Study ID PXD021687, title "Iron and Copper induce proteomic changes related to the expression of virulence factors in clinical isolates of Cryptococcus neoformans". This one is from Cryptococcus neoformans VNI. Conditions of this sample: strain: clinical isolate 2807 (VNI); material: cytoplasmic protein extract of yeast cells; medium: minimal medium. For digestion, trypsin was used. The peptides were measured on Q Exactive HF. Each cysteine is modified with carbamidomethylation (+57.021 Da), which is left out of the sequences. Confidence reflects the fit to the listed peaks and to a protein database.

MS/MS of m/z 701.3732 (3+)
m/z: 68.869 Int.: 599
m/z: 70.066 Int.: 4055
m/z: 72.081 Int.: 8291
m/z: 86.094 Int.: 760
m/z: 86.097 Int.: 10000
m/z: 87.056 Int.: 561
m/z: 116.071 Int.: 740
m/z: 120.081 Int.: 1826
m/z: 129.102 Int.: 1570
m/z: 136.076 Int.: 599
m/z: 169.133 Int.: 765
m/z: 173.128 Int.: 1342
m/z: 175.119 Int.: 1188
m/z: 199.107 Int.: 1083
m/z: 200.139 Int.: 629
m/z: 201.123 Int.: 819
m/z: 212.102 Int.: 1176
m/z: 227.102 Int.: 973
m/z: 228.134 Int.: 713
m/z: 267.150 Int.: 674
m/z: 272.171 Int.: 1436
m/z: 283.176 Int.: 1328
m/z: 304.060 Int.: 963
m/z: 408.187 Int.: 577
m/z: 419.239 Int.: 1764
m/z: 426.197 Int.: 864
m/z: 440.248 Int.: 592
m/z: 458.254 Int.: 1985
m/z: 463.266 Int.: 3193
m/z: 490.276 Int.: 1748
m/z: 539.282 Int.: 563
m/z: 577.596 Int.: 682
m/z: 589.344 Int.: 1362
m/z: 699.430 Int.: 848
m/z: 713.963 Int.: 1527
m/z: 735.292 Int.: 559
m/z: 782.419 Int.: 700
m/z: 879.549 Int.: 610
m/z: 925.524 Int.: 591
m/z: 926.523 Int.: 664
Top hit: GGPVDISHSDLVPELKPWR - 0.90
PTMs: none | Molecular formula: C95H148N26O28 | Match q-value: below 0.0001 | Source protein: Glucose-methanol-choline oxidoreductase (CNAG_05258, J9VS38) | Residues: 161-179 | Organism: Cryptococcus neoformans | Precursor neutral mass: 2101.098 Da | Order not fixed by the main ion series: G1-P3, V4-D5, S7-V12, P13-E14, L15-K16, P17-W18
Fragment ions:
mz,ion
70.066,imm(P)
72.081,imm(V)
86.097,imm(L/I)
87.056,a2
173.128,internal IS-CO
175.119,y1
199.107,internal PE-CO
201.123,internal IS
212.102,b3
227.102,internal PE
408.187,b5-H2O
426.197,b5
458.254,y3
463.266,y7++
539.282,b6
699.430,y5
782.419,y13++
925.524,y7
926.523,y7 13C